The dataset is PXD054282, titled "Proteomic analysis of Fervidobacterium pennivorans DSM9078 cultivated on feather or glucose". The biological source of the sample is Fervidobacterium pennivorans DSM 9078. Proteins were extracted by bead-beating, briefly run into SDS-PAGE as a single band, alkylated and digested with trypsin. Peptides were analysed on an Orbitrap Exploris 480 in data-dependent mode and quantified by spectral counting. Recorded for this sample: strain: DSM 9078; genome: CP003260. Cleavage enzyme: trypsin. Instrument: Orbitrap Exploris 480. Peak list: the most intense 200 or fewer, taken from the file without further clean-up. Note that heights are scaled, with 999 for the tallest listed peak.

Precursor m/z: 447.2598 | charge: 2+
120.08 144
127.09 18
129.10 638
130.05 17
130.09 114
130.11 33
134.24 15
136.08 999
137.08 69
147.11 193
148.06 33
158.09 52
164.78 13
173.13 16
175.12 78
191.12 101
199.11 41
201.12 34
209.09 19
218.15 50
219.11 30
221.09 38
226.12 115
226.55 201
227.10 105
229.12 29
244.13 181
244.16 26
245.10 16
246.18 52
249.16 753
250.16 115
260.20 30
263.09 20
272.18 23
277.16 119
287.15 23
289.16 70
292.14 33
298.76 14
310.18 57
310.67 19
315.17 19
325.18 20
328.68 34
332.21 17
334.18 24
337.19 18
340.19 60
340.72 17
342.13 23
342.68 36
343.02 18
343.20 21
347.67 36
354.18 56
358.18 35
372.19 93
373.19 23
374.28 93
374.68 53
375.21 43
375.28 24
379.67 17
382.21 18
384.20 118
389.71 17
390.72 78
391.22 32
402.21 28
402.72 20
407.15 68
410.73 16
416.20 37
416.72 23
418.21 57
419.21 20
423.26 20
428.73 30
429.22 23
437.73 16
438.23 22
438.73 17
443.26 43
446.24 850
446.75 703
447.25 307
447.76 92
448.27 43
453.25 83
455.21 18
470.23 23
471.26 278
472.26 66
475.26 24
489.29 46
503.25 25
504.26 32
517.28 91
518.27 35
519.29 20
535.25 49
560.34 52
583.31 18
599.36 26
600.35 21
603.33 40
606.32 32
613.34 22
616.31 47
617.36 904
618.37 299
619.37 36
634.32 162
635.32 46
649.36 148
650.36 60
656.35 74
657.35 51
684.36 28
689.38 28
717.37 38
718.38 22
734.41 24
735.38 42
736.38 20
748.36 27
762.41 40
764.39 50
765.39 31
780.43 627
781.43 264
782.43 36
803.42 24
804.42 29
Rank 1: IYGADKVK (99%)
Modified residues: none
Calculated mass: 892.5018 Da
Precursor mass error: +3.6 ppm
Protein: Threonine--tRNA ligase (thrS, H9UC13)
Protein positions: 87-94
Interpreted peaks: y1-H2O 129.10, y1-NH3 130.09, y1-H2O iso1 130.11, imm. Y 136.08, imm. Y iso1 137.08, y1 147.11, int YG 221.09, y2 246.18, a2 249.16, a2 iso1 250.16, b2 277.16, int ADK 315.17, b3 334.18, int DKV 343.20, int GADK 372.19, int GADK iso1 373.19, y3 374.28, y3 iso1 375.28, y7-NH3++ 382.21, y7++ 390.72, y7++ iso1 391.22, y5 560.34, y6-H2O 599.36, y6 617.36, y6 iso1 618.37, y6 iso2 619.37, y7-H2O 762.41, y7 780.43, y7 iso1 781.43, y7 iso2 782.43
Probably mixed in: KDPELYK/2 at m/z 446.74, with b2 244.13, y2 310.18, y3 423.26, b5 583.31, y5 649.36, y6 764.39